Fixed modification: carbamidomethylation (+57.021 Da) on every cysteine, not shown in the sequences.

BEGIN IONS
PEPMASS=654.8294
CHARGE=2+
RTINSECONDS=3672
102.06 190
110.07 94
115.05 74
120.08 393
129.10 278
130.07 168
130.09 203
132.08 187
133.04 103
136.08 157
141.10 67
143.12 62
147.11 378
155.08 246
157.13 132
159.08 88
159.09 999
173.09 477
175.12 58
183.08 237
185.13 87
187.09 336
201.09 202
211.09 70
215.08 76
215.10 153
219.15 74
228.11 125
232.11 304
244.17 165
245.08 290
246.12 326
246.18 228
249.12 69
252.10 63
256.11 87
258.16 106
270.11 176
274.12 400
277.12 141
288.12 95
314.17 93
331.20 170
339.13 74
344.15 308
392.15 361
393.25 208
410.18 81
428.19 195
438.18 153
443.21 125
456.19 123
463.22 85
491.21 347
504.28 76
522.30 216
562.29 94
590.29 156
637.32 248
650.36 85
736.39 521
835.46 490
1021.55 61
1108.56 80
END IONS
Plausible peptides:
#1 EASWVVDEFVK - 99%
Chemical formula: C61H89N13O19; Precursor error: +3.4 ppm; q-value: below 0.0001; Residues the ladder does not order: E1-A2
Fragment assignments: a1 102.06 | imm(F) 120.08 | y1-H2O 129.10 | y1-NH3 130.09 | y1 147.11 | int(AS) 159.08 | imm(W) 159.09 | a2 173.09 | b2-H2O 183.08 | b2 201.09 | int(VD) 215.10 | int(DE) 245.08 | int(SW-CO) 246.12 | y2 246.18 | int(EF-CO) 249.12 | int(SW-H2O) 256.11 | b3-H2O 270.11 | int(SW) 274.12 | int(EF) 277.12 | b3 288.12 | int(VVD) 314.17 | int(VDE) 344.15 | int(DEF) 392.15 | y3 393.25 | int(VVDE) 443.21 | b4-H2O 456.19 | int(VDEF) 491.21 | y4-H2O 504.28 | y4 522.30 | y5 637.32 | y6 736.39 | y7 835.46 | y9 1108.56

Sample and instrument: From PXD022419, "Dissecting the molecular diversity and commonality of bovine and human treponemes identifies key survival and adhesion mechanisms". Conditions of this sample: material: cell pellet. Proteolysis was carried out with trypsin. Mass spectrometer used: Q Exactive.